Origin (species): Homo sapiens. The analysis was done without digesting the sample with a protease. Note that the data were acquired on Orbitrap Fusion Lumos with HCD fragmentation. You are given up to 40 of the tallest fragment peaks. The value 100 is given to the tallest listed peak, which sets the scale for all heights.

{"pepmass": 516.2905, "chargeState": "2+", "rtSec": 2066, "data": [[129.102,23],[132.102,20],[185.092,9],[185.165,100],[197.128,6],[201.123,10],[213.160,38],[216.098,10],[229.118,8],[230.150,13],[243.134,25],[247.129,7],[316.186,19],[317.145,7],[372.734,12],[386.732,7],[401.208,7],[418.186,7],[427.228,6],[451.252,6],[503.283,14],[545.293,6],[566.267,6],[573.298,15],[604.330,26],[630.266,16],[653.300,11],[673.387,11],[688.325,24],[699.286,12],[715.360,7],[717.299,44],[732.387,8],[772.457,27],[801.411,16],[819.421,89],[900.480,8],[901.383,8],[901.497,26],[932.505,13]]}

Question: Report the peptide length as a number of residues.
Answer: It has 9 residues.

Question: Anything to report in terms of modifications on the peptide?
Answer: No, none.

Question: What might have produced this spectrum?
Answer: VLSQTKQDI 0.99

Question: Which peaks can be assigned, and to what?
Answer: 132.10 is y1 | 185.17 is a2 | 201.12 is internal LS | 213.16 is b2 | 216.10 is internal SQ | 229.12 is y2-H2O | 230.15 is internal TK | 247.13 is y2 | 317.15 is internal SQT | 401.21 is y7-H2O(2+) | 503.28 is y4 | 604.33 is y5 | 715.36 is y6-NH3 | 732.39 is y6 | 801.41 is y7-H2O | 819.42 is y7 | 900.48 is b8 | 932.51 is y8

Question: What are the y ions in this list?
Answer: y1, y2, y4, y5, y6, y7 and y8.

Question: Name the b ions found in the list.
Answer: b2 and b8.

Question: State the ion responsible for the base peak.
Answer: Ion a2 is the peak at m/z 185.165: the first 2 residues (VL), charge 1+, minus CO.

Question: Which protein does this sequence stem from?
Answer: Laminin subunit beta-3 (LAMB3, Q13751), residues 948 to 956.